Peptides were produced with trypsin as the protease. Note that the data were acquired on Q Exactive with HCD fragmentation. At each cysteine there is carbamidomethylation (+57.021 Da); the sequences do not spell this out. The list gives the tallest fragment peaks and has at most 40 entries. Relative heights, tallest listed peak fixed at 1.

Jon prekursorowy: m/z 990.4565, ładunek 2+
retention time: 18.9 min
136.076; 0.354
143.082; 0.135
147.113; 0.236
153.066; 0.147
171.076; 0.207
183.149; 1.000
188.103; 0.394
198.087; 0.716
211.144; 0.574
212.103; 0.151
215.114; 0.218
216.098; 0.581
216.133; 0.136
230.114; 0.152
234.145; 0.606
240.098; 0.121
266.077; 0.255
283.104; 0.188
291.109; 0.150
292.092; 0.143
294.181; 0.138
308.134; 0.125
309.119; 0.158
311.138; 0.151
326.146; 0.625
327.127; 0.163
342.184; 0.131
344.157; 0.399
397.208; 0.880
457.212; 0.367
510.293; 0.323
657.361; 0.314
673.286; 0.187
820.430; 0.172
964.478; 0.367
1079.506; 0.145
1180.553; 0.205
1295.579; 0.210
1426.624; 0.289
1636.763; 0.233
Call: NTQPIMDTDGSYFIYSK
ID confidence: 99%
PTMs: none | Share of listed intensity explained: 84% | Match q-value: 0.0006 | Residues whose order the peaks leave open: N1-T2, P4-I5, G10-S11
Annotated peaks: 147.113: y1, 234.145: y2, 397.208: y3, 510.293: y4, 657.361: y5, 820.430: y6, 964.478: y8, 1079.506: y9, 1180.553: y10, 1295.579: y11, 1426.624: y12, 1636.763: y14, 216.098: b2, 344.157: b3, 216.133: y2-H2O, 198.087: b2-H2O, 326.146: b3-H2O, 327.127: b3-NH3, 188.103: a2, 183.149: internal PI-CO, 211.144: internal PI, 212.103: internal TQ-H2O, 230.114: internal TQ, 311.138: internal YF, 342.184: internal PIM, 457.212: internal PIMD, 673.286: internal PIMDTD, 136.076: immonium Y